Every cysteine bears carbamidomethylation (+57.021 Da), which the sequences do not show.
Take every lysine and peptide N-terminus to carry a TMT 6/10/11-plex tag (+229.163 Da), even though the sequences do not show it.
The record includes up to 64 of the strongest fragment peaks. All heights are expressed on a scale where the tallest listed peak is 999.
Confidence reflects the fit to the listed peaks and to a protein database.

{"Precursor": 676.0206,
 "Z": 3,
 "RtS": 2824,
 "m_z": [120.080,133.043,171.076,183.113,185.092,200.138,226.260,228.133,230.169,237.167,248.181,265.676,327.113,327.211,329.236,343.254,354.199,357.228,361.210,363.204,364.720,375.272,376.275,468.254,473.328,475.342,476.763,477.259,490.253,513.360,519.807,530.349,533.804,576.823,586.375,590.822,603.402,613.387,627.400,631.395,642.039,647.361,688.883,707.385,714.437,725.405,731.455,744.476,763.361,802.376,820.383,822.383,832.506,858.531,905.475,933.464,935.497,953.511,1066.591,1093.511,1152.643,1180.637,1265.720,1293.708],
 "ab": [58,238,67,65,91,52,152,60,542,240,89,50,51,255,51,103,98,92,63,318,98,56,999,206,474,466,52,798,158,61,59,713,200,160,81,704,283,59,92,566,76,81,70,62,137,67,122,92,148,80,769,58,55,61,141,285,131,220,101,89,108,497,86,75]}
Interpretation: MEWSGICTTQQVK [firm, 99%]
Modifications: only the fixed ones; Formula: C82[13C]8H146N20[15N]2O26S2; Monoisotopic mass: 2025.0429 Da; Mass error: -1.5 ppm; Matched intensity: 36%; Bonds covered: 10 of 12; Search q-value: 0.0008; Protein: General transcription factor 3C polypeptide 4 (GTF3C4, Q9UKN8); Organism: Homo sapiens; Order taken from the database: W3-S4, C7-T8
Matched peaks:
133.043	C(cam) immonium
230.169	cleaved tag
361.210	b1+
376.275	y1+
475.342	y2+
490.253	b2+
586.375	y3-NH3+
603.402	y3+
714.437	y4-NH3+
731.455	y4+
763.361	b4+
802.376	b5-H2O+
820.383	b5+
832.506	y5+
905.475	a6+
933.464	b6+

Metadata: Sample from Homo sapiens. Sample details: strain: SaOS-2; material: osteosarcoma cells; tmt mix: MST4 overexpression and empty vector control, three replicates each. Digested with trypsin. Acquisition details: instrument Orbitrap Fusion, fragmentation HCD.